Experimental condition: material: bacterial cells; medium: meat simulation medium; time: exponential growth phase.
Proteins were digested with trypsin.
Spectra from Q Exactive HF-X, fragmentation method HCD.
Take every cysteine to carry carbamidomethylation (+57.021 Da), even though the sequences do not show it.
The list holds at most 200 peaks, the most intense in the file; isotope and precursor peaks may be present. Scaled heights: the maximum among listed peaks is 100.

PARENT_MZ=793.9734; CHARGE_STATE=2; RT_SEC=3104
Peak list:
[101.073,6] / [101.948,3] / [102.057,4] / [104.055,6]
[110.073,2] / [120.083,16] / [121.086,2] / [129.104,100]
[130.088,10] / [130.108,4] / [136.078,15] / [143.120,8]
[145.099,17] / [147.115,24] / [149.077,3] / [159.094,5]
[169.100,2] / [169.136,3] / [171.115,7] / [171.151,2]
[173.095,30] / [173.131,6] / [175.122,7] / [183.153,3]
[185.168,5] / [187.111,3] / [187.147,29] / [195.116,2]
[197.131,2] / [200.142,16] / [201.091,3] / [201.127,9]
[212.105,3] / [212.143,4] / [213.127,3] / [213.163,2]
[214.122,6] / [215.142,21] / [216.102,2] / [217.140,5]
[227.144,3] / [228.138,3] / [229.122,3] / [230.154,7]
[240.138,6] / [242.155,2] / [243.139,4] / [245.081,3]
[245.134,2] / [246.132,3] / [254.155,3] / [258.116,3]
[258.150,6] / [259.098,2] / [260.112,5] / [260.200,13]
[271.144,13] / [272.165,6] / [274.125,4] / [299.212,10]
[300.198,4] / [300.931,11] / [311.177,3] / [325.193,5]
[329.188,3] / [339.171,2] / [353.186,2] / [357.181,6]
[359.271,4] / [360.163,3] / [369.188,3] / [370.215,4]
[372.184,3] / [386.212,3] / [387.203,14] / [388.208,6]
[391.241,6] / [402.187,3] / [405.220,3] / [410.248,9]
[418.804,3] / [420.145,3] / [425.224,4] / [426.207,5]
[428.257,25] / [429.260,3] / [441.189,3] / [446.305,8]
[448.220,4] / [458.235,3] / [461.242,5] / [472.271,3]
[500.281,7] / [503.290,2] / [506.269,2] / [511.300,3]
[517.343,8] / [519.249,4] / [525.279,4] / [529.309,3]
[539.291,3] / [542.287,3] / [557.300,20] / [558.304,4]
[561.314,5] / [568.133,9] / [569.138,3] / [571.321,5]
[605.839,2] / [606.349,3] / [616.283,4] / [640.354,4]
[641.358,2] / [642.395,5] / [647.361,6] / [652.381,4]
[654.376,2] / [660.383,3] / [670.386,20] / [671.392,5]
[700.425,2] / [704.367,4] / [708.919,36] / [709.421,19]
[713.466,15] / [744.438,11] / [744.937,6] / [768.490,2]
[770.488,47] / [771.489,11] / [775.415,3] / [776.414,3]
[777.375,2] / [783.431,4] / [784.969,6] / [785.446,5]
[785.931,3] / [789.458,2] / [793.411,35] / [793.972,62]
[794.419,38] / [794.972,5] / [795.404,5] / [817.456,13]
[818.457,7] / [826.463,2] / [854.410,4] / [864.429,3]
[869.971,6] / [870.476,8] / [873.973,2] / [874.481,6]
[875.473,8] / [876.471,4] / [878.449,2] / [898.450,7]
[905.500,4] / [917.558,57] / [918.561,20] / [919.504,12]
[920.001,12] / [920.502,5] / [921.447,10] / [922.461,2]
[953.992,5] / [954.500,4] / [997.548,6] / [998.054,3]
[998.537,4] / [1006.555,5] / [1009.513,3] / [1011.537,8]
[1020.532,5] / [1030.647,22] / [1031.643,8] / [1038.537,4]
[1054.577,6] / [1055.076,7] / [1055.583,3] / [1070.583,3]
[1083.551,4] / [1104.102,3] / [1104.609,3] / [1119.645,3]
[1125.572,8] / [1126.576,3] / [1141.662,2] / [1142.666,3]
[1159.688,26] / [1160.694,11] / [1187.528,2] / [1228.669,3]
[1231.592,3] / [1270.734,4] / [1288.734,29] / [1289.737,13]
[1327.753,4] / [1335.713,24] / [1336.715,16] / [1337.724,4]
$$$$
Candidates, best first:
1. VAKEEIFGPVASVIK - almost certain
Modifications: none
Calculated mass: 1585.9079 Da
Mass error: +15.3 ppm
Explained intensity: 55%
Bond coverage: 13 of 14
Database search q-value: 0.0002
Species: Brochothrix thermosphacta
Neutral mass: 1585.932 Da
Order not fixed by the main ion series: P9-V10
Labelled peaks: {"129.104": "y1-H2O", "793.972": "precursor 2+", "917.558": "y9", "770.488": "y8", "708.919": "y13 2+", "1288.734": "y12", "1159.688": "y11", "428.257": "b4", "147.115": "y1", "1030.647": "y10", "215.142": "int. EI-CO", "557.300": "b5", "670.386": "b6", "918.561": "y9 iso1", "709.421": "y13 2+ iso1", "120.083": "imm. F", "200.142": "int. AK", "713.466": "y7", "817.456": "b7", "1289.737": "y12 iso1", "260.200": "y2", "771.489": "y8 iso1", "744.438": "y14 2+", "1160.694": "y11 iso1", "130.088": "y1-NH3", "299.212": "b3", "410.248": "b4-H2O", "143.120": "a2", "517.343": "y5", "446.305": "y4", "1031.643": "y10 iso1", "500.281": "int. KEEI", "230.154": "int. KE-CO", "818.457": "b7 iso1", "171.115": "b2", "258.150": "int. KE", "874.481": "b8", "784.969": "precursor-H2O 2+", "240.138": "int. KE-H2O", "744.937": "y14 2+ iso1", "571.321": "b11 2+", "325.193": "int. GPVA", "642.395": "a6", "671.392": "b6 iso1", "185.168": "int. VI-CO", "1270.734": "y12-H2O", "130.108": "y1-H2O iso1", "1327.753": "b13", "243.139": "int. EI", "519.249": "int. EEIF", "359.271": "y3", "652.381": "b6-H2O", "300.198": "int. SVI", "102.057": "imm. E", "558.304": "b5 iso1", "372.184": "int. EEI", "529.309": "a5", "169.136": "int. PV-CO", "1228.669": "b12", "311.177": "int. AKE-H2O", "329.188": "int. AKE", "539.291": "b5-H2O", "1142.666": "y11-NH3", "429.260": "b4 iso1", "187.111": "int. SV", "254.155": "int. GPV", "213.163": "int. VI", "259.098": "int. EE", "169.100": "int. SV-H2O", "605.839": "b12-H2O 2+", "121.086": "imm. F iso1", "789.458": "a7", "197.131": "int. PV"}